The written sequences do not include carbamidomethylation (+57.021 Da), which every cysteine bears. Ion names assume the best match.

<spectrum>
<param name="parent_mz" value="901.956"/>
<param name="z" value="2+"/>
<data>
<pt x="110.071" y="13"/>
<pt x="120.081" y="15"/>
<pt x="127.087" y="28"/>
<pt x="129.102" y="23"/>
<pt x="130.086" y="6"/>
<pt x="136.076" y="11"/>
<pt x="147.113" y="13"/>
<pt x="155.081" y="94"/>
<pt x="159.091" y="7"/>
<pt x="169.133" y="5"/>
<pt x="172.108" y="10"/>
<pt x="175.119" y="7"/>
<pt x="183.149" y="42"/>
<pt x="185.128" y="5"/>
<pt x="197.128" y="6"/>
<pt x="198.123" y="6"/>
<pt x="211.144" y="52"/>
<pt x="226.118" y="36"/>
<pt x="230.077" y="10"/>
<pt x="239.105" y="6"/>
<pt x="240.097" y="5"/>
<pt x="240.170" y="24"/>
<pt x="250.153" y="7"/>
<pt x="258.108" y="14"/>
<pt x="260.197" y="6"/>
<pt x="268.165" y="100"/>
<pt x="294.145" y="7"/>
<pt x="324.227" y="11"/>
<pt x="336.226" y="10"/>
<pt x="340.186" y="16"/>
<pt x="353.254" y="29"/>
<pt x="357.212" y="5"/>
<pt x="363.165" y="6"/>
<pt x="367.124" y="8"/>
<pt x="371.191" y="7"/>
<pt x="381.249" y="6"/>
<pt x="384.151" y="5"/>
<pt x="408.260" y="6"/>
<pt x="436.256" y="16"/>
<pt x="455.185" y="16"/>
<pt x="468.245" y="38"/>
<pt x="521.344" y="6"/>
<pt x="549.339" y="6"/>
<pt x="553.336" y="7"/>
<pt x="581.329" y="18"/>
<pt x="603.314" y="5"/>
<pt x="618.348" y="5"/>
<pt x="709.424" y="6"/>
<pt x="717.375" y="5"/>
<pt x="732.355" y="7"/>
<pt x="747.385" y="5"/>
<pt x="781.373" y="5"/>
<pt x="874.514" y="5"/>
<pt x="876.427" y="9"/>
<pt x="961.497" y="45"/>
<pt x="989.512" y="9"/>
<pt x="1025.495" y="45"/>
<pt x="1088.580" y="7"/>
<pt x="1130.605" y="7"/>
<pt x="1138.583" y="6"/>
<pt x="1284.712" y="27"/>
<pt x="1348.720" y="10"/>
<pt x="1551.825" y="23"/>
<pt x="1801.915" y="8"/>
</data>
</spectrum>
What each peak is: {"147.113": "y1 +K", "294.145": "y2 +M(ox)", "781.373": "y7", "1025.495": "y9 +PF", "1138.583": "y10 +I", "1348.720": "y12 +PL", "230.077": "b2 +ND", "384.151": "b4 +PG", "455.185": "b5 +A", "129.102": "y1-H2O", "130.086": "y1-NH3", "717.375": "y7-CH4SO", "961.497": "y9-CH4SO", "1284.712": "y12-CH4SO", "367.124": "b4-NH3", "120.081": "Imm-F"}
Possible peptides:
1. NDPGAPLIPFSGTLEM(ox)K, 0.90
Mods: oxidation on M16 | Share of listed intensity explained: 24% | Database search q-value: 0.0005 | Measured neutral mass: 1801.897 Da | Residues the ladder does not order: N1-D2, P3-G4, P6-L7, P9-F10, S11-E15

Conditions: Species in the dataset: Spodoptera frugiperda and Trichoplusia ni. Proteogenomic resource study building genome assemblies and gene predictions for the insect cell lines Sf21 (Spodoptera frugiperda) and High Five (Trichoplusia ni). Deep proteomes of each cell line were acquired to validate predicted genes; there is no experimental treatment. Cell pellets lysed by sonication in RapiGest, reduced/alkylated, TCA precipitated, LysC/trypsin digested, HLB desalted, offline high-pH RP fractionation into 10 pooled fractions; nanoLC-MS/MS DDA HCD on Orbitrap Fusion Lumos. The sample: strain: Sf21; material: cells; extract: tryptic peptides, high pH reversed-phase prefractionated; method: MaxQuant Andromeda peak list, HCD FTMS. The proteins were cleaved with trypsin. Multiply charged fragments may be listed at their singly charged m/z, since the data were charge-deconvoluted.